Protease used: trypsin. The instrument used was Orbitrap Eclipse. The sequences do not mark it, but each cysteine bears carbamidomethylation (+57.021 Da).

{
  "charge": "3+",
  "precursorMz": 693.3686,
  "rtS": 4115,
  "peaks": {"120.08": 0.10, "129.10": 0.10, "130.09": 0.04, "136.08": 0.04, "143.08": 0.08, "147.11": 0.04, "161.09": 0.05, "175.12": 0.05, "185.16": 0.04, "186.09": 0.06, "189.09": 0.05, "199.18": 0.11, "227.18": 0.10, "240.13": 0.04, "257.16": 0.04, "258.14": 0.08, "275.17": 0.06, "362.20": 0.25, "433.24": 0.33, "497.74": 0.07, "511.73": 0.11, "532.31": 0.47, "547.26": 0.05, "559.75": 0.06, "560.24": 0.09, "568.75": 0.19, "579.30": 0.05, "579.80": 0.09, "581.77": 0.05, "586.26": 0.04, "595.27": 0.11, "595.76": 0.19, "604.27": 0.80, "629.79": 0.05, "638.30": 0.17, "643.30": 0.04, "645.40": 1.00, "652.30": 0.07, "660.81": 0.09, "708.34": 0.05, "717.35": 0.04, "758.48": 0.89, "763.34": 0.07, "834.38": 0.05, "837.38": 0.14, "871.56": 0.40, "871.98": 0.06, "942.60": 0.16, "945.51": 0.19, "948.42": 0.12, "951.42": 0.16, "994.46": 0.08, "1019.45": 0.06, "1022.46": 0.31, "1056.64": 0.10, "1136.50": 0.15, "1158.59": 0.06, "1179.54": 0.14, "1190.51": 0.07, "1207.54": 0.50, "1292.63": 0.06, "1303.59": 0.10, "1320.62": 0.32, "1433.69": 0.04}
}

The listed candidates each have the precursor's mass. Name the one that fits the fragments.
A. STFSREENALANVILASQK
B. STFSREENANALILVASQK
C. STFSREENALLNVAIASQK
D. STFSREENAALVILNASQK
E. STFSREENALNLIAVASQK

Answer: B
Ion types: b and y; matched: 17 for A, 26 for B, 14 for C, 14 for D and 15 for E.

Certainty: very strong
Fragment annotation: 120.08 immonium F; 129.10 y1-H2O; 130.09 y1-NH3; 147.11 y1; 161.09 a2; 186.09 NA internal; 189.09 b2; 199.18 LI-CO internal; 227.18 LI internal; 257.16 y2-H2O; 258.14 y2-NH3; 275.17 y2; 362.20 y3; 433.24 y4; 511.73 b9++; 532.31 y5; 559.75 b10-H2O++; 560.24 b10-NH3++; 568.75 b10++; 595.27 b11-H2O++; 595.76 b11-NH3++; 604.27 b11++; 645.40 y6; 652.30 b12-NH3++; 660.81 b12++; 708.34 b6; 717.35 b13++; 758.48 y7; 837.38 b7; 871.56 y8; 871.98 y16++; 942.60 y9; 945.51 y17++; 951.42 b8; 994.46 a9; 1022.46 b9; 1056.64 y10; 1136.50 b10; 1179.54 a11; 1190.51 b11-NH3; 1207.54 b11; 1292.63 a12; 1303.59 b12-NH3; 1320.62 b12; 1433.69 b13